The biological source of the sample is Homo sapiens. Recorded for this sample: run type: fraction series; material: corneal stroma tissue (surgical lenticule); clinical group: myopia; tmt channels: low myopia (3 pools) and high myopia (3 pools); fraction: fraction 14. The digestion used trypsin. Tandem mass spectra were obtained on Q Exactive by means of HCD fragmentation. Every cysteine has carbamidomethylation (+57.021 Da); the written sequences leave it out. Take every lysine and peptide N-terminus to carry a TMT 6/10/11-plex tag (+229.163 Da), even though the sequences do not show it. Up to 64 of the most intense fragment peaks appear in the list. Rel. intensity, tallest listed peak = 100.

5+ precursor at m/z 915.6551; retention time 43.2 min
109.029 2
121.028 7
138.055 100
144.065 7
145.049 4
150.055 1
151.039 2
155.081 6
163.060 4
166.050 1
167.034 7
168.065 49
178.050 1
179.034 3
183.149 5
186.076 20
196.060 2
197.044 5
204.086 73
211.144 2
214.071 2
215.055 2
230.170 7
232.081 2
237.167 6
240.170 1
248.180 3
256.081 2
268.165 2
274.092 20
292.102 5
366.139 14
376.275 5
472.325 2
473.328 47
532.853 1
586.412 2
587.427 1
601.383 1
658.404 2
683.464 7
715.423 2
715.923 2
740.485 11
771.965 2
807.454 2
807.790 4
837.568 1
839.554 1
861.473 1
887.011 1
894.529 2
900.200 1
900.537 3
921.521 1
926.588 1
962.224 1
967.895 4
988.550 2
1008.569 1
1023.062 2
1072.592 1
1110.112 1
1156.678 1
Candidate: KLHINHNNLTESVGPLPK carrying about 1874 Da of N-glycan of unsettled composition, taking the precursor as the M+2 isotope peak
Confidence: strong
Neutral mass: 4573.239 Da
Assignments: HexNAc fragment 138.06 | HexNAc fragment 144.07 | GP internal 155.08 | HexNAc-2H2O 168.07 | PL-CO internal 183.15 | HexNAc-H2O 186.08 | HexNAc 204.09 | PL internal 211.14 | intact tag 230.17 | y2 2+ 237.17 | GPL internal 268.17 | HexHexNAc 366.14 | y1 376.28 | y2 473.33 | b5 2+ 532.85 | y3 586.41 | b1 587.43 | b6 2+ 601.38 | b7 2+ 658.40 | y4 683.46 | b8 2+ 715.42 | b8 2+ iso1 715.92 | y5 740.49 | b9 2+ 771.97 | b3 837.57 | y6 839.55 | b11 2+ 887.01 | Y0 3+ 900.20 | Y0 3+ iso1 900.54 | b12-H2O 2+ 921.52 | y7 926.59 | Y1 3+ 967.90 | b14 2+ 1008.57 | y9 1156.68